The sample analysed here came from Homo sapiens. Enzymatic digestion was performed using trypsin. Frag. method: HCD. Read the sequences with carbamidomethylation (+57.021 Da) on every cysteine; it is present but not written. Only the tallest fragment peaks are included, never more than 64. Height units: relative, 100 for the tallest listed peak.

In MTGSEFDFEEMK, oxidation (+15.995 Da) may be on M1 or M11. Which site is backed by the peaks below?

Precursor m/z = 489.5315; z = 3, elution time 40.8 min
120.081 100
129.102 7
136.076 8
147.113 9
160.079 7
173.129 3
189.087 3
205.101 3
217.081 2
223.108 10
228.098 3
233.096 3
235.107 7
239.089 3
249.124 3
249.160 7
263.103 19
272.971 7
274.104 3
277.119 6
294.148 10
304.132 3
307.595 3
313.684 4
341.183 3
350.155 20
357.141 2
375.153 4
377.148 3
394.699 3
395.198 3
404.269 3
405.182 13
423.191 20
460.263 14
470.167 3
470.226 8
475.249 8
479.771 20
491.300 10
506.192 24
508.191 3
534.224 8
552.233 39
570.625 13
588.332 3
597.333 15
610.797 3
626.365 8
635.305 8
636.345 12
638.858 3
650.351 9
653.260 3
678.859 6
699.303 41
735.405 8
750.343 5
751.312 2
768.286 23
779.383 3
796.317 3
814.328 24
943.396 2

The modified residue is M11: MTGSEFDFEEM(ox)K. y4 at 552.233, y5 at 699.303 and y6 at 814.328: consistent with M11, not with M1.

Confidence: high
Fragment assignments:
m/z 120.08: immonium F
m/z 129.10: y1-H2O
m/z 147.11: y1
m/z 189.09: SE-CO internal
m/z 205.10: a2
m/z 217.08: SE internal
m/z 233.10: b2
m/z 235.11: FD-CO internal
m/z 263.10: FD internal
m/z 274.10: GSE internal
m/z 277.12: y2-NH3
m/z 294.15: y2
m/z 350.16: y5^2
m/z 375.15: TGSE internal
m/z 377.15: b4
m/z 405.18: y3-H2O
m/z 423.19: y3
m/z 506.19: b5
m/z 534.22: y4-H2O
m/z 552.23: y4
m/z 635.31: y5-CH4SO
m/z 653.26: b6
m/z 699.30: y5
m/z 768.29: b7
m/z 796.32: y6-H2O
m/z 814.33: y6
m/z 943.40: y7-H2O